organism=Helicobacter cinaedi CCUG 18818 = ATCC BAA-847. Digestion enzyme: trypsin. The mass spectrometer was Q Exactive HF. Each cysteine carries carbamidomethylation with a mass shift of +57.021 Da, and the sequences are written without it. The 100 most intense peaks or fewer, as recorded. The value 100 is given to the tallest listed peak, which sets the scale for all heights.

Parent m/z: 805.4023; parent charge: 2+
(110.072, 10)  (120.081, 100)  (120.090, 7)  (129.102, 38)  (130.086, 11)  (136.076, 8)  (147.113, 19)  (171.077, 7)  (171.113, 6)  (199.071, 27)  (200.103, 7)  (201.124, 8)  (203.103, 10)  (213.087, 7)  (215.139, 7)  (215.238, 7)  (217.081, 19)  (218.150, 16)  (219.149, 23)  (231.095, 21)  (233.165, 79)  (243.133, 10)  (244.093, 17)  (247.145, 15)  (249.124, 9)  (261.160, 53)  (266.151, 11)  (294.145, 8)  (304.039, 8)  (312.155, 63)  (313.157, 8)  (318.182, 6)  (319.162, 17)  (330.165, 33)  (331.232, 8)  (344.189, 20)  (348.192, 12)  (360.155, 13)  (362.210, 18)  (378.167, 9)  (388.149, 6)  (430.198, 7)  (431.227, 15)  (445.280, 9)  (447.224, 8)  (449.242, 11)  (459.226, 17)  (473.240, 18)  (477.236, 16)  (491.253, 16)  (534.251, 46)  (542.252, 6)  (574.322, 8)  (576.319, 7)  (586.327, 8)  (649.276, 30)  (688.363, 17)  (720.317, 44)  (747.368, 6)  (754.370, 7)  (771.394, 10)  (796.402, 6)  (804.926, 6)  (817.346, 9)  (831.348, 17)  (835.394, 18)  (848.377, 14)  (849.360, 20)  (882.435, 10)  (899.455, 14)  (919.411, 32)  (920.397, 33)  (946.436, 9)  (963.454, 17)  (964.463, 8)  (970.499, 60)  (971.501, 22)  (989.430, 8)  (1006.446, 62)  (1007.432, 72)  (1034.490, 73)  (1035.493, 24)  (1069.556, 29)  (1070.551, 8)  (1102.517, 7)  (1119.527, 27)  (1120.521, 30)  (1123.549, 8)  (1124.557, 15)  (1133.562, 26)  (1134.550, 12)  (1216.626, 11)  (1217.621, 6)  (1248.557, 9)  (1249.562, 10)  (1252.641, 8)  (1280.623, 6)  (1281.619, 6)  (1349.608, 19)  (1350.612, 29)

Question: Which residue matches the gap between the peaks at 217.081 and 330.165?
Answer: Taking the difference yields 113.084, in agreement with leucine or isoleucine (L/I), residue mass 113.084.

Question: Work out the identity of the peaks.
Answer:
ion	m/z
imm(F)	120.081
y1-18	129.102
y1-17	130.086
y1	147.113
b2-18	199.071
y2-17	201.124
b2	217.081
y2	218.150
b3-18	312.155
b3-18 iso1	313.157
int FVA	318.182
b3	330.165
y3	331.232
int SLF	348.192
y4	445.280
b4-18	459.226
b4	477.236
y5	574.322
y6	688.363
y7-64	771.394
parent-18^2	796.402
y7	835.394
y8-64	899.455
y8-17	946.436
y8	963.454
y8 iso1	964.463
y9-64	970.499
y9-64 iso1	971.501
y9	1034.490
y9 iso1	1035.493
y10-64	1069.556
y10-64 iso1	1070.551
y10	1133.562
y11-64	1216.626
y11-64 iso1	1217.621
y11	1280.623
y11 iso1	1281.619

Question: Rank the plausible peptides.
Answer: ESLFVAQM[+15.9949]NENLAK
Probability: 99%

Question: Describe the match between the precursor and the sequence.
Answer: With a calculated m/z of 805.3982, the error comes to +5.1 ppm.

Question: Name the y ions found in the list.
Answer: y1, y2, y3, y4, y5, y6, y7, y8, y9, y10 and y11.

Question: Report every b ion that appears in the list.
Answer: b2, b3 and b4.